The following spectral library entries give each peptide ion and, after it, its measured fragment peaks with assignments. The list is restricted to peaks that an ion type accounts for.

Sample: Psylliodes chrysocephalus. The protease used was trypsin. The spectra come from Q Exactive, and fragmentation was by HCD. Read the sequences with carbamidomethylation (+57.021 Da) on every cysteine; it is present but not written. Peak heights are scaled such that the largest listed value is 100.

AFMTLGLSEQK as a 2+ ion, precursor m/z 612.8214
[86.097] 78.27 <L/I immonium>; [101.071] 13.53 <Q immonium>; [104.053] 25.85 <M immonium>; [120.081] 59.42 <F immonium>
[129.102] 21.35 <y1-H2O>; [130.087] 10.58 <y1-NH3>; [147.113] 22.71 <y1>; [191.118] 100.00 <a2>
[201.123] 10.60 <int LS>; [205.100] 10.02 <int MT-CO>; [215.085] 7.88 <int MT-H2O>; [215.139] 9.58 <int TL>
[219.113] 73.49 <b2>; [233.095] 22.16 <int MT>; [258.144] 15.83 <y2-NH3>; [275.171] 15.27 <y2>
[350.152] 7.43 <b3>; [386.202] 7.84 <y3-H2O>; [433.190] 15.28 <b4-H2O>; [451.202] 11.30 <b4>
[491.248] 23.58 <y4>; [494.761] 6.95 <y9-H2O++>; [604.328] 14.69 <y5>; [661.353] 68.36 <y6>
[774.437] 37.89 <y7>; [875.483] 46.00 <y8>; [1006.525] 33.35 <y9>
Confidence: 99%